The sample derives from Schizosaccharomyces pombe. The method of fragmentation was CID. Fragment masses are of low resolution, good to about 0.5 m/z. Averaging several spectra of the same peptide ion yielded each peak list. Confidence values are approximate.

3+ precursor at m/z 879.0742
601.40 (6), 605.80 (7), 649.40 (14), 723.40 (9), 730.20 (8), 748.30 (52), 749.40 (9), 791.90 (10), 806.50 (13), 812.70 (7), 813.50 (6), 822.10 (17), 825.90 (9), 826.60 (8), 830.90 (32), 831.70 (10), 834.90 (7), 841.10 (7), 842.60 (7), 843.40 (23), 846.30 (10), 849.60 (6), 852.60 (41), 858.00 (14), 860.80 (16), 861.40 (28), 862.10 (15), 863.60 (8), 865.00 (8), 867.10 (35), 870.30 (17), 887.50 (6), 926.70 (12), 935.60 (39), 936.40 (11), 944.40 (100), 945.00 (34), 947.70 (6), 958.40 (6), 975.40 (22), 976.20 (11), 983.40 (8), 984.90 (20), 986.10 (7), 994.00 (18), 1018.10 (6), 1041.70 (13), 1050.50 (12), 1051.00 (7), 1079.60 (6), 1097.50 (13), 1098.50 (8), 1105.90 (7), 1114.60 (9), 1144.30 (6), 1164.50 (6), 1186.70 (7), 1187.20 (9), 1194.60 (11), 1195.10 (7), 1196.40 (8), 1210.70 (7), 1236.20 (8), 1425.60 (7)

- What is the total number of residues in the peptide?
  It contains 23 residues.

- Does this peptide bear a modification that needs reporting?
  Yes. To be listed: oxidation on M16.

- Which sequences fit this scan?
  1. DEYQLVNIDDGYLNLM[Oxidation]TTDGTTK (high)

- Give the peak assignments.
  605.80 y11(2+), 723.40 y7, 730.20 b6-H2O, 748.30 b6, 749.40 b6 M+1, 830.90 y15(2+), 870.30 y8, 887.50 y16(2+), 935.60 y17-H2O(2+), 944.40 y17(2+), 958.40 b8-NH3, 975.40 b8, 983.40 y9, 984.90 y18-H2O(2+), 994.00 y18(2+), 1050.50 y19(2+), 1097.50 y10, 1098.50 y10 M+1, 1114.60 y20(2+), 1187.20 y21-H2O(2+), 1194.60 b21(2+), 1196.40 y21(2+), 1236.20 b22-H2O(2+), 1425.60 b12

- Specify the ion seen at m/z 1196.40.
  The ion at m/z 1196.40 is y21(2+), corresponding to the last 21 residues (YQLVNIDDGYLNLMTTDGTTK), charge 2+.